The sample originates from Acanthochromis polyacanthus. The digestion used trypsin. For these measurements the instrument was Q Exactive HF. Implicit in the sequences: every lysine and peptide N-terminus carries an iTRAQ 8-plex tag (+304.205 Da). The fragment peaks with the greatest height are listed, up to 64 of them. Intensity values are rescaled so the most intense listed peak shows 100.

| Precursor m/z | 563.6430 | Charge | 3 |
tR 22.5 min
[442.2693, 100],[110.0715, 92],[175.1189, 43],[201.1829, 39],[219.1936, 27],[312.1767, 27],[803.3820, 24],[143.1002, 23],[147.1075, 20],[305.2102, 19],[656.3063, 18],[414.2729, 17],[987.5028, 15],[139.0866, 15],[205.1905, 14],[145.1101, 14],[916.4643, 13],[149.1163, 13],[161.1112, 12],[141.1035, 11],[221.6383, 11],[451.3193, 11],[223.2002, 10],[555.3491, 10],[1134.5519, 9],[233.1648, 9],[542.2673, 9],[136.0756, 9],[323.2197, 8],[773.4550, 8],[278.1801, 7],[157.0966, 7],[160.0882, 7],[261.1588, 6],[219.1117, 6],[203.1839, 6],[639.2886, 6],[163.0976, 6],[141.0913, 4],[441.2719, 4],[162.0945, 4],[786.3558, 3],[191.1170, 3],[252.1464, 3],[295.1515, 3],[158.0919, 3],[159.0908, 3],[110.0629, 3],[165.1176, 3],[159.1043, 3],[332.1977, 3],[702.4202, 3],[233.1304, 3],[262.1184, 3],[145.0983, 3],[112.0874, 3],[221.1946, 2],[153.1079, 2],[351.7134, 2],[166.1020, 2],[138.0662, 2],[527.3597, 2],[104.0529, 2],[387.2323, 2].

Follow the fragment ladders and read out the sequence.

Precursor m/z 563.6430, charge 3+, neutral mass 1687.907 Da.

y series | from C-terminus | start H2O + H+ (19.018):
y1 175.1189: +156.1011 = R
y2 312.1767: +137.0578 = H
y4 542.2673: +230.0906 = a gap, perhaps E + T, or M + V
y5 656.3063: +114.0390 = N
y6 803.3820: +147.0757 = F
y7 916.4643: +113.0823 = L/I
y8 987.5028: +71.0385 = A
y9 1134.5519: +147.0491 = F
Difference between MH+ and the last y ion: 554.36 = a gap, perhaps H + L/I, after taking off the terminal +304.21

The b series is read from the N-terminus and starts from a proton (1.007):
b1 442.2693: +441.2620 = H with the terminal +304.21
b2 555.3491: +113.0798 = L/I
b3 702.4202: +147.0711 = F
b4 773.4550: +71.0348 = A

The steps fix HLFALFN[gap 230.0906]HR, where a mass stands for residues that they leave open. Each L may be isoleucine.

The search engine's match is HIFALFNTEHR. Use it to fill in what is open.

The gap of 230.0906 is TE, calculated 230.090.
Its calculated mass is 1687.910 Da, and the precursor gives 1687.907.

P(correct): 99%
Identified fragments: 175.1189 [y1], 312.1767 [y2], 542.2673 [y4], 656.3063 [y5], 803.3820 [y6], 916.4643 [y7], 987.5028 [y8], 1134.5519 [y9], 442.2693 [b1], 221.6383 [b1++], 555.3491 [b2], 278.1801 [b2++], 702.4202 [b3], 351.7134 [b3++], 773.4550 [b4], 387.2323 [b4++], 158.0919 [y1-NH3], 295.1515 [y2-NH3], 639.2886 [y5-NH3], 786.3558 [y6-NH3], 414.2729 [a1], 527.3597 [a2], 191.1170 [int(FA-CO)], 219.1117 [int(FA)], 233.1648 [int(IF-CO)], 261.1588 [int(IF)], 262.1184 [int(FN)], 332.1977 [int(IFA)], 110.0715 [imm(H)], 112.0874 [imm(R-NH3)], 305.2102 [cleaved tag]